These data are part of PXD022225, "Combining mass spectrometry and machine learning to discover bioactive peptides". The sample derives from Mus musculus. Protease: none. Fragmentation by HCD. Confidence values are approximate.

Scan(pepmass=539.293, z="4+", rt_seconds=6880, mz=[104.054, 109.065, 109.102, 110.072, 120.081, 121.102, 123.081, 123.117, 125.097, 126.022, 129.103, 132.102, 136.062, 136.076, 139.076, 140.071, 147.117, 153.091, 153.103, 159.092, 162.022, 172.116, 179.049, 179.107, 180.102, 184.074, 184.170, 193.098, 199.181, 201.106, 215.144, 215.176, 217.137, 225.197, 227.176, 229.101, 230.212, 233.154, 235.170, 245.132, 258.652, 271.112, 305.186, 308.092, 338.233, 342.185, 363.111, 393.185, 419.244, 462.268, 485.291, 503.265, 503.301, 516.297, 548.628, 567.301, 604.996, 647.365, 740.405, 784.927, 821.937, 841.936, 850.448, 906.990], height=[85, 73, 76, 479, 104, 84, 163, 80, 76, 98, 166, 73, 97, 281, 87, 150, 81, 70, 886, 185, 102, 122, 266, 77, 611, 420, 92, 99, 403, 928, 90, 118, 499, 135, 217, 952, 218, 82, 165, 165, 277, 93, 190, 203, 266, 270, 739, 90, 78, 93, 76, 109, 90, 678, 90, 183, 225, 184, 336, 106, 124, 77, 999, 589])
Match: PMILGYWNVRGLTHPIRM
Confidence in the match: fairly high
PTMs: none
Chemical formula: C99H156N28O22S2
Intensity explained: 54%
From protein: Glutathione S-transferase Mu 1 (Gstm1, P10649)
Residues: 2-19
Protein's organism: Mus musculus
Measured neutral mass: 2153.143 Da
Order not fixed by the main ion series: P1-M2, N8-H14, I16-M18
Identified fragments:
| m/z | ion |
|---|---|
| 850.448 | y14++ |
| 229.101 | b2+ |
| 201.106 | a2+ |
| 516.297 | y4+ |
| 906.990 | y15++ |
| 217.137 | internal-MI-CO |
| 110.072 | imm(H) |
| 199.181 | internal-IL-CO |
| 740.405 | y12++ |
| 136.076 | imm(Y) |
| 258.652 | y4++ |
| 342.185 | b3+ |
| 604.996 | y15+++ |
| 227.176 | internal-IL |
| 159.092 | imm(W) |
| 647.365 | y11++ |
| 567.301 | y14+++ |
| 245.132 | internal-MI |
| 821.937 | y13++ |
| 104.054 | imm(M) |
| 419.244 | y3+ |
| 841.936 | y14-NH3++ |